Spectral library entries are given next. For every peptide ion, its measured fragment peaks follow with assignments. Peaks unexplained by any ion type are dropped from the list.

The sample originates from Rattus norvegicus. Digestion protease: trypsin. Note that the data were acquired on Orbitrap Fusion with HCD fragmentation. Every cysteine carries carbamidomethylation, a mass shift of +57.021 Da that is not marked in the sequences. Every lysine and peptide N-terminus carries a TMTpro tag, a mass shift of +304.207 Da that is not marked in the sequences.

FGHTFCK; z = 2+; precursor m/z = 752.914
mz[1054.504]=93 (b6)
mz[1053.547]=349 (y6)
mz[1026.511]=119 (a6)
mz[996.527]=127 (y5)
mz[894.482]=118 (b5)
mz[876.467]=131 (b5-H2O)
mz[866.485]=123 (a5)
mz[859.466]=471 (y4)
mz[841.458]=71 (y4-H2O)
mz[758.418]=595 (y3)
mz[747.411]=354 (b4)
mz[743.907]=121 (prec-H2O++)
mz[729.400]=129 (b4-H2O)
mz[719.415]=170 (a4)
mz[646.363]=617 (b3)
mz[618.368]=377 (a3)
mz[611.350]=549 (y2)
mz[509.304]=433 (b2)
mz[452.283]=651 (b1)
mz[451.320]=804 (y1)
mz[424.288]=374 (a1)
mz[365.204]=66 (b4-H2O++)
mz[305.215]=999 (whole tag)
Estimated confidence: very strong